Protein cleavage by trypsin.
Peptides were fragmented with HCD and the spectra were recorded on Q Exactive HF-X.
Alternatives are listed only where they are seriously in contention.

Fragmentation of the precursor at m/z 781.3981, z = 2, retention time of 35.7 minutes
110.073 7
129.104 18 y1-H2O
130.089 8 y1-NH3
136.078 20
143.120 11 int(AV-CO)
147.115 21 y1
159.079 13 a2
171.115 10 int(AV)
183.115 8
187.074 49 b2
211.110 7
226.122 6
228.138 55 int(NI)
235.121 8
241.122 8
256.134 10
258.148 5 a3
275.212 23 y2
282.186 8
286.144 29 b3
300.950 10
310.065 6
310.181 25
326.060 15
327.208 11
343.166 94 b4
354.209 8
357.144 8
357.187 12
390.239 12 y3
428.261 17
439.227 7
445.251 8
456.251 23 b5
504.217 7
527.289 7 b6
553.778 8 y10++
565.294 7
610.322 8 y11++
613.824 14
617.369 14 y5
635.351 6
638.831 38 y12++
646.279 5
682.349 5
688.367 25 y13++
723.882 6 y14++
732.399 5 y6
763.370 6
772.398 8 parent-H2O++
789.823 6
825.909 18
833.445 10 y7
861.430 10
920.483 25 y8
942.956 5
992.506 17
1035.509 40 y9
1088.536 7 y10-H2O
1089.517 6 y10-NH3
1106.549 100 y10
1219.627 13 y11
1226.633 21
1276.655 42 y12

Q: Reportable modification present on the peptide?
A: No, there is none to report.

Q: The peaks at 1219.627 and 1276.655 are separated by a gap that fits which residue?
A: They sit 57.028 apart, and that matches glycine (G) (residue mass 57.021).

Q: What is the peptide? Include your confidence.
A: DAVGIADSTDNIDKK (confidence 99%)

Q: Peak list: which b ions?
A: b2, b3, b4, b5 and b6.

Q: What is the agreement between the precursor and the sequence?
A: The computed m/z is 781.3888; the error is therefore +11.8 ppm.

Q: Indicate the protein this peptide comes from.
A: BMP family ABC transporter substrate-binding protein (nupN, A0A1D2KQK5, Brochothrix thermosphacta), residues 317 to 331.

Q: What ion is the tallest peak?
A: mz=1106.549; ion=y10; description=the last 10 residues (ADSTDNIDKK), charge 1+